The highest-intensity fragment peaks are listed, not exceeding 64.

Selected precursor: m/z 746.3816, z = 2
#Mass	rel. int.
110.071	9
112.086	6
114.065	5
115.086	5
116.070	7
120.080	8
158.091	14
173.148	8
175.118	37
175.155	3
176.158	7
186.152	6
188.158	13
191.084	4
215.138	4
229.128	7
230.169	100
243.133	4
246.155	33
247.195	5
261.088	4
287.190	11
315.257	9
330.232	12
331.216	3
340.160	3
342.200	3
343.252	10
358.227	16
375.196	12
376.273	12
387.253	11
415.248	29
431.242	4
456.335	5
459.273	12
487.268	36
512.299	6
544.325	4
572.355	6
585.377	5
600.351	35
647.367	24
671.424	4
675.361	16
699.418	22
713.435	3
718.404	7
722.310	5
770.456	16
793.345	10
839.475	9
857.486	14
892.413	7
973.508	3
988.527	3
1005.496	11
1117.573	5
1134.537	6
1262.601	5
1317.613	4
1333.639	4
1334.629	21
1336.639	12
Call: [TMT6plex]-QELVASMEEAR (0.99)
Formula: C59[13C]4H107N16[15N]O22S; Calculated mass: 1490.7602 Da; Error: -7.7 ppm; Bond coverage: 10 of 10; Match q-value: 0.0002; Precursor neutral mass: 1490.749 Da; Stretches of unproven order: none
Fragment assignments: 230.169 (intact tag), 175.118 (y1), 487.268 (b2), 600.351 (b3), 246.155 (y2), 699.418 (b4), 358.227 (b1), 770.456 (b5), 158.091 (y1-17), 857.486 (b6), 459.273 (a2), 330.232 (a1), 375.196 (y3), 1005.496 (y9), 793.345 (y7), 839.475 (b6-18), 229.128 (y2-17), 892.413 (y8), 112.086 (imm R-17), 1134.537 (y10), 572.355 (a3), 1117.573 (b8), 722.310 (y6), 243.133 (internal EL), 261.088 (internal ME), 671.424 (a4), 215.138 (internal EL-28), 342.200 (internal ELV), 988.527 (b7)

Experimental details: For digestion, trypsin was used. Fragmentation by HCD.